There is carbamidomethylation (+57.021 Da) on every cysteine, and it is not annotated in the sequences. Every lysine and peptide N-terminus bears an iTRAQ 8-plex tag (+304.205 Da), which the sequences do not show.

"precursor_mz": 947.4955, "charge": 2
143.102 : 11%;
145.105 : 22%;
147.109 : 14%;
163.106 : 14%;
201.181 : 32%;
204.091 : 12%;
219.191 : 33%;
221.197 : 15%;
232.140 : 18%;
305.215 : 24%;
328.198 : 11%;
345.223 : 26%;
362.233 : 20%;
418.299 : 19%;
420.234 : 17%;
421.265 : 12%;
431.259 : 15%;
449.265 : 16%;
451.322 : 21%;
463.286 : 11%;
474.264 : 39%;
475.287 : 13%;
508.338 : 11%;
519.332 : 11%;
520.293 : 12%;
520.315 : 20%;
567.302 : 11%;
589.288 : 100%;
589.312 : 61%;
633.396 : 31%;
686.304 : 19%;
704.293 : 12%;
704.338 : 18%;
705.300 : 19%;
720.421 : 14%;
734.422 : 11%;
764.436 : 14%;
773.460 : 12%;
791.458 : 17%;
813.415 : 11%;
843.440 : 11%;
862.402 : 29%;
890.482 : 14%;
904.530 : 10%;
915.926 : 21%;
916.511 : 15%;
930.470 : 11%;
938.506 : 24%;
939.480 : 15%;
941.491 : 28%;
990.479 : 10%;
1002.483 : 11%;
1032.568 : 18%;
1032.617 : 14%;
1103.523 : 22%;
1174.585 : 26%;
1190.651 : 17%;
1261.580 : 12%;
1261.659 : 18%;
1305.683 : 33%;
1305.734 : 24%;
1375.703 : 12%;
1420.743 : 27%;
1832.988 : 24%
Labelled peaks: {"y2 +GR": 232.14, "y3 +I": 345.22, "y4 +E": 474.26, "y5 +D": 589.29, "y8 +GTN(+0.98)": 862.40, "y10 +LQ": 1103.52, "y11 +A": 1174.59, "y12 +S": 1261.58, "b1 +G": 362.23, "b2 +S": 449.27, "b3 +A": 520.29, "b4 +L": 633.40, "b5 +S": 720.42, "b6 +A": 791.46, "b7 +L": 904.53, "b8 +Q": 1032.62, "b10 +GT": 1190.65, "b11 +N(+0.98)": 1305.68, "b12 +D": 1420.74, "y3-17": 328.20, "y6-18": 686.30, "b2-18": 431.26, "b6-18": 773.46, "a2": 421.27, "parent-18^2": 938.51, "tag ion": 305.22}
Ranking:
1) GSALSALQGTN(+0.98)DEIGR (98%)
Share of listed intensity explained: 47% | Backbone bonds with an ion: 13 of 15 | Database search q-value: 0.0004 | Residues the ladder does not order: G9-T10, G15-R16

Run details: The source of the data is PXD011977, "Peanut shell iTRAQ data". The analysed material came from Arachis hypogaea. Recorded for this sample: run type: fraction series; material: shell; extract: high-pH reversed-phase peptide fraction; itraq channels: mixed treatment conditions. Protease used: trypsin. The measurements were made on TripleTOF 5600.